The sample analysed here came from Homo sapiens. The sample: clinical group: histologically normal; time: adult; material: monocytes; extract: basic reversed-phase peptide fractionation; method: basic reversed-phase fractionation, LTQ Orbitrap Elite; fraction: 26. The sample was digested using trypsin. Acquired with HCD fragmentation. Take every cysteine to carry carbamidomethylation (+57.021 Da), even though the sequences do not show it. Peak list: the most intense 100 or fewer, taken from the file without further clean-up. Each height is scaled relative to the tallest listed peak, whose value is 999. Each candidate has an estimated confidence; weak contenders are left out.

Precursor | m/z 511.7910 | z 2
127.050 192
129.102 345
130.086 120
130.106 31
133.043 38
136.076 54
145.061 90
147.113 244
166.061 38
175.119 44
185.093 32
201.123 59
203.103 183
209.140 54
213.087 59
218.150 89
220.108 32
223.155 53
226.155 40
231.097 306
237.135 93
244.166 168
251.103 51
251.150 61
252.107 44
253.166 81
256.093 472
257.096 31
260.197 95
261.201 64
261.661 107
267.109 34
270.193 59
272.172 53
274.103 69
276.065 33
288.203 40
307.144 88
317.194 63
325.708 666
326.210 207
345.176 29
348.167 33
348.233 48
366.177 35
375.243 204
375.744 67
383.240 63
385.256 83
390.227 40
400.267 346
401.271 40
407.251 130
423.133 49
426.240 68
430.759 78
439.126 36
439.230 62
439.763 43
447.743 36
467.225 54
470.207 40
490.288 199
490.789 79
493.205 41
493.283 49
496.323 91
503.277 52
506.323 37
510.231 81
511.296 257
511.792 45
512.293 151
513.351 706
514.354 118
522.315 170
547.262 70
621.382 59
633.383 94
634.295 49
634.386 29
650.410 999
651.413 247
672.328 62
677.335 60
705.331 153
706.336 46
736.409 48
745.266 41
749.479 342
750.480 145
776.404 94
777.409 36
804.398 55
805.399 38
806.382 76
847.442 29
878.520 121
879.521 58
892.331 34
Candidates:
* (carb)-TEVHIRPK [very high]
PTMs: carbamylation on the N-terminus | Calculated mass: 1021.5669 Da | Error: +0.6 ppm | Explained intensity: 55% | Protein match: Cytosol aminopeptidase (LAP3, P28838) | Residues: 230-237 | Measured neutral mass: 1021.567 Da | Stretches of unproven order: H4-I5
Marked peaks: 147.113 (y1), 244.166 (y2), 400.267 (y3), 650.410 (y5), 325.708 (y5^2), 749.479 (y6), 375.243 (y6^2), 878.520 (y7), 439.763 (y7^2), 145.061 (b1), 274.103 (b2), 129.102 (y1-H2O), 130.086 (y1-NH3), 226.155 (y2-H2O), 383.240 (y3-NH3), 496.323 (y4-NH3), 633.383 (y5-NH3), 317.194 (y5-NH3^2), 430.759 (y7-H2O^2), 256.093 (b2-H2O), 345.176 (a3), 503.277 (p-NH3^2), 511.792 (p^2), 209.140 (int VH-CO), 223.155 (int HI-CO), 237.135 (int VH), 251.150 (int HI), 270.193 (int IR), 348.167 (int EVH-H2O), 366.177 (int EVH), 407.251 (int HIR), 506.323 (int VHIR), 130.106 (y1-H2O+i), 257.096 (b2-H2O+i), 326.210 (y5^2+i), 375.744 (y6^2+i), 401.271 (y3+i), 634.386 (y5-NH3+i), 651.413 (y5+i), 750.480 (y6+i), 879.521 (y7+i)